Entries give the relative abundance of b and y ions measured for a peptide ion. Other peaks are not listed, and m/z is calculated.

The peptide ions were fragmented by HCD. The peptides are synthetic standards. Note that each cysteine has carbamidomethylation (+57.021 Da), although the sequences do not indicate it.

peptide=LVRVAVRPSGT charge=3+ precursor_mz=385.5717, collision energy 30
m_z 521.312 | int 100 | id y10^2
m_z 120.066 | int 52 | id y1
m_z 518.325 | int 50 | id b10^2
m_z 397.772 | int 29 | id b7^2
m_z 471.778 | int 29 | id y9^2
m_z 489.814 | int 27 | id b9^2
m_z 539.366 | int 15 | id b5
m_z 517.273 | int 13 | id y5
m_z 616.341 | int 13 | id y6
m_z 369.261 | int 10 | id b3
m_z 361.172 | int 8 | id y4
m_z 468.329 | int 6 | id b4
m_z 638.435 | int 6 | id b6
m_z 213.160 | int 5 | id b2
m_z 687.378 | int 5 | id y7
m_z 786.447 | int 5 | id y8
m_z 177.087 | int 3 | id y2
m_z 446.298 | int 3 | id b8^2
m_z 259.140 | int 2 | id y5^2
m_z 270.187 | int 2 | id b5^2

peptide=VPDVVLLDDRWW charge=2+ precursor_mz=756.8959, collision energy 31
m_z 312.155 | int 100 | id b3
m_z 1003.500 | int 96 | id y7
m_z 411.224 | int 75 | id b4
m_z 890.416 | int 66 | id y6
m_z 1102.568 | int 64 | id y8
m_z 777.331 | int 45 | id y5
m_z 662.305 | int 34 | id y4
m_z 1316.663 | int 27 | id y10
m_z 707.362 | int 26 | id y11^2
m_z 510.292 | int 20 | id b5
m_z 1201.636 | int 16 | id y9
m_z 547.278 | int 14 | id y3
m_z 197.128 | int 11 | id b2
m_z 623.376 | int 9 | id b6
m_z 1413.716 | int 8 | id y11
m_z 391.176 | int 5 | id y2
m_z 1122.615 | int 4 | id b10
m_z 205.097 | int 3 | id y1
m_z 561.811 | int 2 | id b10^2
m_z 736.460 | int 2 | id b7
m_z 851.487 | int 2 | id b8

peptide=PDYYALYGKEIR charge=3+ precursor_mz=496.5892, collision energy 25
m_z 695.854 | int 100 | id y11^2
m_z 638.340 | int 66 | id y10^2
m_z 602.362 | int 37 | id y5
m_z 556.809 | int 27 | id y9^2
m_z 765.425 | int 26 | id y6
m_z 213.087 | int 25 | id b2
m_z 383.216 | int 20 | id y6^2
m_z 288.203 | int 18 | id y2
m_z 610.251 | int 18 | id b5
m_z 475.277 | int 14 | id y8^2
m_z 723.335 | int 14 | id b6
m_z 417.246 | int 9 | id y3
m_z 301.685 | int 8 | id y5^2
m_z 376.150 | int 8 | id b3
m_z 949.547 | int 8 | id y8
m_z 439.758 | int 7 | id y7^2
m_z 878.509 | int 7 | id y7
m_z 600.782 | int 6 | id b10^2
m_z 545.341 | int 5 | id y4
m_z 175.119 | int 4 | id y1
m_z 539.214 | int 4 | id b4
m_z 273.174 | int 3 | id y4^2
m_z 1112.610 | int 2 | id y9

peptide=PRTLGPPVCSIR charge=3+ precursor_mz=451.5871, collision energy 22
m_z 525.314 | int 100 | id b5
m_z 731.387 | int 87 | id y6
m_z 535.266 | int 85 | id y4
m_z 360.214 | int 79 | id b7^2
m_z 311.687 | int 65 | id b6^2
m_z 414.723 | int 29 | id y7^2
m_z 634.334 | int 25 | id y5
m_z 409.748 | int 20 | id b8^2
m_z 375.235 | int 15 | id y3
m_z 366.197 | int 12 | id y6^2
m_z 268.136 | int 10 | id y4^2
m_z 622.367 | int 8 | id b6
m_z 443.234 | int 6 | id y8^2
m_z 468.293 | int 6 | id b4
m_z 818.488 | int 6 | id b8
m_z 263.161 | int 5 | id b5^2
m_z 489.763 | int 4 | id b9^2
m_z 175.119 | int 2 | id y1
m_z 254.161 | int 1 | id b2
m_z 288.203 | int 1 | id y2

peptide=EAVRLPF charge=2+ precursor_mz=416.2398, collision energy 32
m_z 263.139 | int 100 | id y2
m_z 631.393 | int 54 | id y5
m_z 532.324 | int 46 | id y4
m_z 456.257 | int 19 | id b4
m_z 702.430 | int 19 | id y6
m_z 569.341 | int 14 | id b5
m_z 201.087 | int 8 | id b2
m_z 376.223 | int 5 | id y3

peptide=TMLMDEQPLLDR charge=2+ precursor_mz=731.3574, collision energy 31
m_z 233.095 | int 100 | id b2
m_z 1116.535 | int 88 | id y9
m_z 985.495 | int 82 | id y8
m_z 613.367 | int 79 | id y5
m_z 1229.620 | int 61 | id y10
m_z 346.180 | int 40 | id b3
m_z 870.468 | int 37 | id y7
m_z 741.425 | int 28 | id y6
m_z 175.119 | int 23 | id y1
m_z 290.146 | int 12 | id y2
m_z 403.230 | int 9 | id y3
m_z 516.314 | int 3 | id y4
m_z 592.247 | int 3 | id b5
m_z 477.220 | int 2 | id b4
m_z 721.290 | int 1 | id b6
m_z 1360.660 | int 1 | id y11

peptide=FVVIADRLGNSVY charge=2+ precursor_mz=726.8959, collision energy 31
m_z 247.144 | int 100 | id b2
m_z 346.213 | int 39 | id b3
m_z 994.495 | int 26 | id y9
m_z 1107.579 | int 24 | id y10
m_z 1206.648 | int 24 | id y11
m_z 182.081 | int 13 | id y1
m_z 923.458 | int 9 | id y8
m_z 1172.642 | int 8 | id b11
m_z 281.150 | int 6 | id y2
m_z 459.297 | int 4 | id b4
m_z 801.462 | int 4 | id b7
m_z 808.431 | int 4 | id y7
m_z 1085.610 | int 4 | id b10
m_z 914.546 | int 3 | id b8
m_z 586.825 | int 2 | id b11^2
m_z 971.567 | int 2 | id b9
m_z 1271.711 | int 2 | id b12
m_z 543.309 | int 1 | id b10^2

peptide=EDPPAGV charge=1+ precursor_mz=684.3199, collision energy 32
m_z 440.250 | int 100 | id y5
m_z 343.198 | int 19 | id y4
m_z 439.182 | int 5 | id b4
m_z 245.077 | int 4 | id b2
m_z 342.130 | int 3 | id b3
m_z 246.145 | int 2 | id y3
m_z 567.241 | int 2 | id b6
m_z 510.219 | int 1 | id b5

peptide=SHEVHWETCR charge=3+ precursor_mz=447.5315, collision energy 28
m_z 565.240 | int 100 | id y4
m_z 751.319 | int 97 | id y5
m_z 225.098 | int 67 | id b2
m_z 436.197 | int 64 | id y3
m_z 444.693 | int 64 | id y6^2
m_z 558.748 | int 62 | id y8^2
m_z 590.268 | int 47 | id b5
m_z 453.209 | int 44 | id b4
m_z 354.141 | int 31 | id b3
m_z 295.638 | int 24 | id b5^2
m_z 376.163 | int 24 | id y5^2
m_z 494.227 | int 22 | id y7^2
m_z 388.677 | int 19 | id b6^2
m_z 627.278 | int 12 | id y9^2
m_z 175.119 | int 7 | id y1
m_z 335.150 | int 7 | id y2
m_z 888.378 | int 7 | id y6
m_z 776.347 | int 3 | id b6

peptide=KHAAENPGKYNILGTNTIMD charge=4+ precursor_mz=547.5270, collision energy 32
m_z 265.085 | int 100 | id y2
m_z 662.344 | int 43 | id b12^2
m_z 603.980 | int 40 | id b17^3
m_z 718.886 | int 34 | id b13^2
m_z 854.942 | int 30 | id b16^2
m_z 134.045 | int 26 | id y1
m_z 651.321 | int 24 | id b6
m_z 905.466 | int 23 | id b17^2
m_z 747.397 | int 20 | id b14^2
m_z 797.920 | int 20 | id b15^2
m_z 605.802 | int 16 | id b11^2
m_z 266.161 | int 11 | id b2
m_z 537.278 | int 11 | id b5
m_z 337.198 | int 7 | id b3
m_z 326.164 | int 5 | id b6^2
m_z 805.395 | int 5 | id b8
m_z 408.235 | int 4 | id b4
m_z 479.593 | int 4 | id b13^3
m_z 441.898 | int 3 | id b12^3
m_z 467.249 | int 3 | id b9^2
m_z 498.600 | int 3 | id b14^3
m_z 532.283 | int 3 | id b15^3
m_z 548.780 | int 3 | id b10^2
m_z 570.297 | int 3 | id b16^3
m_z 933.490 | int 3 | id b9
m_z 374.690 | int 2 | id b7^2
m_z 378.169 | int 1 | id y3

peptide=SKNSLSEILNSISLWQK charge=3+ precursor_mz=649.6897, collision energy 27
m_z 661.367 | int 100 | id y5
m_z 975.526 | int 60 | id y8
m_z 859.452 | int 57 | id b8
m_z 746.368 | int 41 | id b7
m_z 861.483 | int 40 | id y7
m_z 774.451 | int 32 | id y6
m_z 461.251 | int 23 | id y3
m_z 574.335 | int 17 | id y4
m_z 972.536 | int 15 | id b9
m_z 587.309 | int 13 | id b11^2
m_z 275.171 | int 12 | id y2
m_z 430.230 | int 12 | id b8^2
m_z 1088.610 | int 12 | id y9
m_z 530.293 | int 11 | id b5
m_z 147.113 | int 9 | id y1
m_z 216.134 | int 9 | id b2
m_z 373.688 | int 7 | id b7^2
m_z 486.772 | int 6 | id b9^2
m_z 544.809 | int 6 | id y9^2
m_z 617.325 | int 6 | id b6
m_z 1173.611 | int 6 | id b11
m_z 1086.579 | int 4 | id b10
m_z 387.729 | int 3 | id y6^2
m_z 488.267 | int 3 | id y8^2
m_z 543.793 | int 3 | id b10^2
m_z 417.209 | int 2 | id b4
m_z 431.245 | int 2 | id y7^2
m_z 687.367 | int 2 | id b13^2
m_z 1201.694 | int 1 | id y10

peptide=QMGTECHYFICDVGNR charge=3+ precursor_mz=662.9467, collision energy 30
m_z 720.309 | int 100 | id y6
m_z 445.252 | int 57 | id y4
m_z 864.367 | int 54 | id y14^2
m_z 833.393 | int 49 | id y7
m_z 980.462 | int 46 | id y8
m_z 560.279 | int 40 | id y5
m_z 346.183 | int 31 | id y3
m_z 1143.525 | int 24 | id y9
m_z 720.811 | int 17 | id y11^2
m_z 360.658 | int 13 | id y6^2
m_z 640.796 | int 13 | id y10^2
m_z 929.887 | int 12 | id y15^2
m_z 175.119 | int 10 | id y1
m_z 785.332 | int 10 | id y12^2
m_z 260.106 | int 8 | id b2
m_z 835.856 | int 6 | id y13^2
m_z 417.200 | int 4 | id y7^2
m_z 289.162 | int 3 | id y2
m_z 1280.584 | int 1 | id y10